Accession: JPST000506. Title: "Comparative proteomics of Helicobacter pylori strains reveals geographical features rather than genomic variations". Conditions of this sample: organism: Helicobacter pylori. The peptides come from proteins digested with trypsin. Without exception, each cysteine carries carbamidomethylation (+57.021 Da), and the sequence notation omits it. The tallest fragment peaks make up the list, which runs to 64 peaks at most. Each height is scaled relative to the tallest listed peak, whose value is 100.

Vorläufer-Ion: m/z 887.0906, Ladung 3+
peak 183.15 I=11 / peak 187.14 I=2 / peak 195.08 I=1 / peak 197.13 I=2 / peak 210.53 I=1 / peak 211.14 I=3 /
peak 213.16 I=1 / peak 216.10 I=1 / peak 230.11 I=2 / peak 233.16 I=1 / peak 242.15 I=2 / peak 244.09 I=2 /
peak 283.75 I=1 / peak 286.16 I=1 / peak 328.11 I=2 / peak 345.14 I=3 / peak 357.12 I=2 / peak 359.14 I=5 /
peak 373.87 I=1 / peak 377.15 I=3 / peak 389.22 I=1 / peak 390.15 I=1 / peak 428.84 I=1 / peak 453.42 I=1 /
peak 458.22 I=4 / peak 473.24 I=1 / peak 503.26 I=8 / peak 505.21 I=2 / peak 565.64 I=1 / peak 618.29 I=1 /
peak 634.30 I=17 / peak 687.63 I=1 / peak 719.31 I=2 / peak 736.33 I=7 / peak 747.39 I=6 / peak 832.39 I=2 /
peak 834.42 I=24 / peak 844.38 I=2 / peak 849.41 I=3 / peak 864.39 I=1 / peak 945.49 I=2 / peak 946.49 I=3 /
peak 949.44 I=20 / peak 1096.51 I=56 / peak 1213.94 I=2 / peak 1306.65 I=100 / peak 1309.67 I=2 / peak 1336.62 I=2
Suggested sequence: ITNEMFIQM[Oxidation]TQPIFDSLMNVDR (99%)
Mods: oxidation on M9
Share of listed intensity explained: 90%
Interpreted peaks: int. PI-CO at 183.15; a2 at 187.14; b2-H2O at 197.13; int. PI at 211.14; int. TN at 216.10; int. TQ at 230.11; int. IQ at 242.15; int. NE at 244.09; int. TNE at 345.14; int. QM[Oxidation]T-H2O at 359.14; int. QM[Oxidation]T at 377.15; int. FIQ at 389.22; b4 at 458.22; int. PIFD at 473.24; y4 at 503.26; int. QM[Oxidation]TQ at 505.21; y5 at 634.30; b6-NH3 at 719.31; b6 at 736.33; y6 at 747.39; b7-NH3 at 832.39; y7 at 834.42; b7 at 849.41; y8 at 949.44; y9 at 1096.51; y11 at 1306.65